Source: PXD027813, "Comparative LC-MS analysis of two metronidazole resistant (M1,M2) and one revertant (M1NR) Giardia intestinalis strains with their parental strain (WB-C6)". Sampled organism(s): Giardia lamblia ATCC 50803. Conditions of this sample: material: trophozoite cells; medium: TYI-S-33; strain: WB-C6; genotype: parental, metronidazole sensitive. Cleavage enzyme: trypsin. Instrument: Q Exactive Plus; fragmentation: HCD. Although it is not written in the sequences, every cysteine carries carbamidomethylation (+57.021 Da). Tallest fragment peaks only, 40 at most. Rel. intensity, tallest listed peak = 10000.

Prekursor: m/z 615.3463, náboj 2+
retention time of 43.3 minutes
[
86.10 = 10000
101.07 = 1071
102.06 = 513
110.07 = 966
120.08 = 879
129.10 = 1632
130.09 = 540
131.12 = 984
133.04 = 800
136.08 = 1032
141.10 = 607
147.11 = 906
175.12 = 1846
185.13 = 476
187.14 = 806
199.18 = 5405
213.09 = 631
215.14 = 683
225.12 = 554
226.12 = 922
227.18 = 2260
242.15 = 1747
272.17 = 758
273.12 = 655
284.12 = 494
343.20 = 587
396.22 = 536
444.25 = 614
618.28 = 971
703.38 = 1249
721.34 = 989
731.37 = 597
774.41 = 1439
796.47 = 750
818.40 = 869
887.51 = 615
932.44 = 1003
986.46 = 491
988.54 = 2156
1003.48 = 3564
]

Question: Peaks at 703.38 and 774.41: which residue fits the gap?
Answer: The distance between the peaks is 71.03, which fits the residue mass of alanine (A), 71.04.

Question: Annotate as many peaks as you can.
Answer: y1 (175.12); y2 (272.17); y7 (703.38); y8 (774.41); y9++ (444.25); y10 (988.54); b2 (242.15); b3 (343.20); b2-NH3 (225.12); int(LA) (185.13); int(TL-CO) (187.14); int(TL) (215.14); immonium L/I (86.10); immonium Q (101.07)

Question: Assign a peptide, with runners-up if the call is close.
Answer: LQTLASSTGVPR (confidence 99%)